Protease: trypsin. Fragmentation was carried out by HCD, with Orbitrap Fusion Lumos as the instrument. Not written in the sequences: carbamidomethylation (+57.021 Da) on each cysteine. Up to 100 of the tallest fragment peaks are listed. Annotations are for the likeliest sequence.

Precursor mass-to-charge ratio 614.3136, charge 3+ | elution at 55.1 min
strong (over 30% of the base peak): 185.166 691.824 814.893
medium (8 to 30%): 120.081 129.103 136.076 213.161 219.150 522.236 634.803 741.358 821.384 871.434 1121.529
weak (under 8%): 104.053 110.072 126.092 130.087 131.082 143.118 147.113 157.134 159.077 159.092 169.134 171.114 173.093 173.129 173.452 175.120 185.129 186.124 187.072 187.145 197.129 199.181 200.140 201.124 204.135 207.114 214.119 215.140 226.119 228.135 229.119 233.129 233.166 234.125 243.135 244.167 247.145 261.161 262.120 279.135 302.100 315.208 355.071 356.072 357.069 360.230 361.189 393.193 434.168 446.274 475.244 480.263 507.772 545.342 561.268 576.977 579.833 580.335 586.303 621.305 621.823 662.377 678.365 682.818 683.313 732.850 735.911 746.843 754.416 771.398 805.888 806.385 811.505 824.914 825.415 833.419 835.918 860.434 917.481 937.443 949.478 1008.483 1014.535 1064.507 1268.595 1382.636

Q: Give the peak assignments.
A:
- 104.05: Imm-M
- 120.08: Imm-F
- 143.12: internal-AV-CO
- 171.11: internal-AV
- 175.12: y1
- 185.17: a2
- 186.12: internal-VN-CO
- 201.12: internal-VE-CO
- 213.16: b2
- 214.12: internal-VN
- 219.15: internal-FV-CO
- 229.12: internal-VE
- 233.17: internal-LF-CO
- 234.13: internal-NF-CO
- 247.15: internal-FV
- 261.16: internal-LF
- 262.12: internal-NF
- 360.23: b3
- 361.19: internal-FVN
- 393.19: y3
- 434.17: internal-NFGD
- 475.24: y8^2
- 522.24: y4
- 561.27: y10^2
- 621.31: y5
- 634.80: y11^2
- 682.82: y12-H2O^2
- 683.31: y12-NH3^2
- 691.82: y12^2
- 732.85: y13-NH3^2
- 741.36: y13^2
- 805.89: y14-H2O^2
- 806.39: y14-NH3^2
- 814.89: y14^2
- 821.38: y7
- 824.91: b15-H2O^2
- 825.42: b15-H2O^2 M+1
- 871.43: y15^2
- 949.48: y8
- 1064.51: y9
- 1121.53: y10
- 1268.60: y11
- 1382.64: y12

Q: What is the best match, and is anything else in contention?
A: VLFVNFGDKEAVESMR (firm)

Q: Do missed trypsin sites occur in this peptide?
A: Total missed: 1 (after K9).

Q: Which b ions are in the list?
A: b2 and b3.